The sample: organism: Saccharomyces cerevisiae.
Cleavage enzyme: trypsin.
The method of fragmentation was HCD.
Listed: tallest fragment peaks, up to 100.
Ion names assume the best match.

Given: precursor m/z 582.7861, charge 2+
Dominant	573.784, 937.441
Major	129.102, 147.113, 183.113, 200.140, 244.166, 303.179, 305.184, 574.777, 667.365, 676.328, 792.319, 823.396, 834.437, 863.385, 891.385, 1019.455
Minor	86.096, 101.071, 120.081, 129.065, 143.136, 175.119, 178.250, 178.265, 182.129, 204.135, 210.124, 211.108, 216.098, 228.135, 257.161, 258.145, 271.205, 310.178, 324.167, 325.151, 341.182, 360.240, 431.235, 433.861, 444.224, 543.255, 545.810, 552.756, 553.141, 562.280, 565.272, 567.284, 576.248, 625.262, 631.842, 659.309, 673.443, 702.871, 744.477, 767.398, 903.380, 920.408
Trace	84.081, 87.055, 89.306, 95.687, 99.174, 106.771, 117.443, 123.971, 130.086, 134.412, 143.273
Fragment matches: y1 = 147.113, y2 = 204.135, y3 = 305.184, y5 = 562.280, y6 = 676.328, y7 = 823.396, y8 = 937.441, b2 = 228.135, y1-H2O = 129.102, y1-NH3 = 130.086, y8-NH3 = 920.408, b2-H2O = 210.124, b2-NH3 = 211.108, b3-H2O = 324.167, b3-NH3 = 325.151, a1 = 101.071, a2 = 200.140, prec-H2O++ = 573.784, imm K-NH3 = 84.081, imm N = 87.055, imm F = 120.081
Top hit: QVNFNQETGK (99%)
PTMs: none
Intensity explained: 42%
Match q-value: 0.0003
Precursor neutral mass: 1163.558 Da
Residues whose order the peaks leave open: Q1-V2, Q6-E7